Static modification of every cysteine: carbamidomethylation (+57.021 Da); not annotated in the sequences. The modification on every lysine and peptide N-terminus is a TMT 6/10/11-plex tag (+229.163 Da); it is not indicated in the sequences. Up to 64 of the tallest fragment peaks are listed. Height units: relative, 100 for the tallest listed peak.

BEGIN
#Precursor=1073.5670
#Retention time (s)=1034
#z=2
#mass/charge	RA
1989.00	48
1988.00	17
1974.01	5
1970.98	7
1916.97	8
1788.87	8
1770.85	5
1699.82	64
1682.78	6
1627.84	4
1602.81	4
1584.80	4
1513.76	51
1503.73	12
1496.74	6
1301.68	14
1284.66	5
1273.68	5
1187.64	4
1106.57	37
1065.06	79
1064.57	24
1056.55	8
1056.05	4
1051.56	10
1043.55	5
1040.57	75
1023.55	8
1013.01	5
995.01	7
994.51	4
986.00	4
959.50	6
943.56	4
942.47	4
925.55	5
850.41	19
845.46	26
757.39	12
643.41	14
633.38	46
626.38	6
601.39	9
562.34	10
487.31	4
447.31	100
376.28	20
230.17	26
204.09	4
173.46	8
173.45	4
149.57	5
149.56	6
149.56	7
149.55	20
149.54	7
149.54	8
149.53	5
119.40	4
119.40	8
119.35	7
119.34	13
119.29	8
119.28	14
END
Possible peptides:
#1 GTVRPANDFNPDADAK - 99%
Chemical formula: C87[13C]8H150N24[15N]2O30 | Calculated mass: 2145.1220 Da | Precursor error: -1.2 ppm | Explained intensity: 70% | Cleavages seen: 10 of 15 | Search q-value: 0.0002 | Source protein: Annexin A6 (ANXA6, P08133) | Residues: 355-370 | Species: Homo sapiens | Order taken from the database: G1-V3, P5-N7, P11-D12
Labelled peaks:
376.28  y1
447.31  y2
562.34  y3
633.38  y4
845.46  y6
959.50  y7
1106.57  y8
1503.73  y12
487.31  b3
643.41  b4
925.55  b7
1040.57  b8
1187.64  b9
1301.68  b10
1513.76  b12
757.39  b12++
1584.80  b13
1699.82  b14
850.41  b14++
1770.85  b15
942.47  y7-NH3
626.38  b4-NH3
1023.55  b8-NH3
1284.66  b10-NH3
1496.74  b12-NH3
1682.78  b14-NH3
1064.57  precursor-H2O++
1065.06  precursor-NH3++
230.17  intact tag

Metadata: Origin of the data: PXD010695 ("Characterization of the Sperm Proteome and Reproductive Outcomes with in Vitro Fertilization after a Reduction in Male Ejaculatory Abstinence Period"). Organism: Homo sapiens. Proteolysis: trypsin. Tandem mass spectra were obtained on Orbitrap Fusion by means of HCD fragmentation.